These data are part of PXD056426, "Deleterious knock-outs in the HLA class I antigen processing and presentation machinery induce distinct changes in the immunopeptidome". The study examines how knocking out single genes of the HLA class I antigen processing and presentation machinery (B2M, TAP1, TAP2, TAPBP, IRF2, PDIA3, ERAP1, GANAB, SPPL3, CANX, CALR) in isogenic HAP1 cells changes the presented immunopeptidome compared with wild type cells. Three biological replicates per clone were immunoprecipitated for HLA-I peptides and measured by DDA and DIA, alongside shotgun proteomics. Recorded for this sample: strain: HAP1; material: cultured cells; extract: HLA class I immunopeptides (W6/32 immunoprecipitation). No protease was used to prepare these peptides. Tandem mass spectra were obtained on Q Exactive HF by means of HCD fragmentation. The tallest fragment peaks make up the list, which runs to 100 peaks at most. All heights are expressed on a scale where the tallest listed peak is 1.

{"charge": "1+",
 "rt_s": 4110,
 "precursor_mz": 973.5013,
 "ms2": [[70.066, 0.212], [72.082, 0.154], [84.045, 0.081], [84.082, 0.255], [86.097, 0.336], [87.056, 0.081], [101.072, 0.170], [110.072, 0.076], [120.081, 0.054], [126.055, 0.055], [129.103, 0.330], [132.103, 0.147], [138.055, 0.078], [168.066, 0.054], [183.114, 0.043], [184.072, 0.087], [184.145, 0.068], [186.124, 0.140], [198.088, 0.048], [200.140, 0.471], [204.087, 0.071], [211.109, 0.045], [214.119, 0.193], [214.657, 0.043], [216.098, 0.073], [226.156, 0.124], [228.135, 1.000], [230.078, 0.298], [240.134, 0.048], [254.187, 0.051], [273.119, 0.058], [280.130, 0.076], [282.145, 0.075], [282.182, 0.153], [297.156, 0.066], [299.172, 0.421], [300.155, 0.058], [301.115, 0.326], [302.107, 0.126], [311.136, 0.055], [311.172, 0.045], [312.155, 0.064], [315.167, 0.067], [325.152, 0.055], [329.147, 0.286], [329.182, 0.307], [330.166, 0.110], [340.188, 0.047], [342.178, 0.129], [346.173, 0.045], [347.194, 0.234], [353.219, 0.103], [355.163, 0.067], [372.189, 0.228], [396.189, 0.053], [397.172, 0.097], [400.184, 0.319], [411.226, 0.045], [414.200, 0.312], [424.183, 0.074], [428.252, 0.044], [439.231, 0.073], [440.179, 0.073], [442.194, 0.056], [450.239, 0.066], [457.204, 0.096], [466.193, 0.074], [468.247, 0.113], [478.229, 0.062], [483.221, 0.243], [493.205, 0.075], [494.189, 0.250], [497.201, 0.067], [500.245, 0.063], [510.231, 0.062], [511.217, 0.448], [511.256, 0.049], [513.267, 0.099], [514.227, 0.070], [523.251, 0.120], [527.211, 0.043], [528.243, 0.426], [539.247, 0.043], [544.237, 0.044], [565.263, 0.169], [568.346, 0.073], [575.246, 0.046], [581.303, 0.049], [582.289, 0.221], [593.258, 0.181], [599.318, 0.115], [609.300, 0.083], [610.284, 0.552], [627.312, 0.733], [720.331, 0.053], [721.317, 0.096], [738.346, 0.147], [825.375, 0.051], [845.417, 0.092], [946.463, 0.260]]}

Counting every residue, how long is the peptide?
Number of residues: 9.

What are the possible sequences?
NLADNVQSI - 0.99

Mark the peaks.
132.103	y(1)
347.194	y(3)
228.135	b(2)
299.172	b(3)
414.200	b(4)
528.243	b(5)
627.312	b(6)
329.182	y(3)-H2O
428.252	y(4)-H2O
396.189	b(4)-H2O
397.172	b(4)-NH3
510.231	b(5)-H2O
511.217	b(5)-NH3
609.300	b(6)-H2O
610.284	b(6)-NH3
738.346	b(7)-NH3
825.375	b(8)-NH3
87.056	a(1)
200.140	a(2)
500.245	a(5)
599.318	a(6)
297.156	internal-VQS-H2O
300.155	internal-LAD
301.115	internal-ADN
315.167	internal-VQS
329.147	internal-DNV
342.178	internal-NVQ
400.184	internal-ADNV
457.204	internal-DNVQ
72.082	imm. V
84.045	imm. Q-NH3
86.097	imm. L/I
101.072	imm. Q